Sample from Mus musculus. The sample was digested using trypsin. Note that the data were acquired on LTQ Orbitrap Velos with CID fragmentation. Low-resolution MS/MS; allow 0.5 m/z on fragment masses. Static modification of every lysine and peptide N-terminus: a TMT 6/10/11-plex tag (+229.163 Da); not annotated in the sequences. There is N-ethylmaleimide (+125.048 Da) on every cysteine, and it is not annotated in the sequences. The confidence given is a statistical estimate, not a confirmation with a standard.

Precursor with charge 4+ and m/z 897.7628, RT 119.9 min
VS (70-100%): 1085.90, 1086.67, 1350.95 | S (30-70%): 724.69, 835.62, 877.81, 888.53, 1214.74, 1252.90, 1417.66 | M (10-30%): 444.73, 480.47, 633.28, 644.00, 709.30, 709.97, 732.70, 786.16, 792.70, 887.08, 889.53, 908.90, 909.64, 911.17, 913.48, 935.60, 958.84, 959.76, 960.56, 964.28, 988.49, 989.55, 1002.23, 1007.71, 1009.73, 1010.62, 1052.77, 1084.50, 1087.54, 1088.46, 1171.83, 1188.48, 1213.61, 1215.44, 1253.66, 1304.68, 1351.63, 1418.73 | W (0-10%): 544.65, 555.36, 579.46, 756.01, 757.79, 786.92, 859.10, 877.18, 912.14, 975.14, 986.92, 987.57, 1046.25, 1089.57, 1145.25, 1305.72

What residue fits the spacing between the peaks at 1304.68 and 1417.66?
The spacing comes out at 112.98. That corresponds to leucine or isoleucine (L/I), residue mass 113.08.

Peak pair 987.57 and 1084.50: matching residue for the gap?
The spacing comes out at 96.93. That corresponds to proline (P), residue mass 97.05.

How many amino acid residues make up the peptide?
The peptide is 27 residues long.

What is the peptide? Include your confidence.
VLIFQEESEIPASVFVKEPVPSAAEGK - confident, 99%

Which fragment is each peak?
- y17++, 1085.90
- b20++, 1350.95
- y17+++, 724.69
- b10+, 1417.66
- b18++, 1252.90
- y12++, 835.62
- y7+, 888.53
- b17++, 1188.48
- b16++, 1009.73
- y9+, 1084.50
- y11++, 786.16
- y13++, 908.90
- b10+ M+1, 1418.73
- y14++, 958.84
- y7++, 444.73
- y4+, 633.28
- b9+, 1304.68
- y15++, 1002.23
- y10+, 1213.61
- y7+ M+1, 889.53
- b9+ M+1, 1305.72
- y8+, 987.57
- b3+, 555.36
- y18-H2O+++, 756.01

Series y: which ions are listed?
y4, y7, y8, y9, y10, y11, y12, y13, y14, y15 and y17.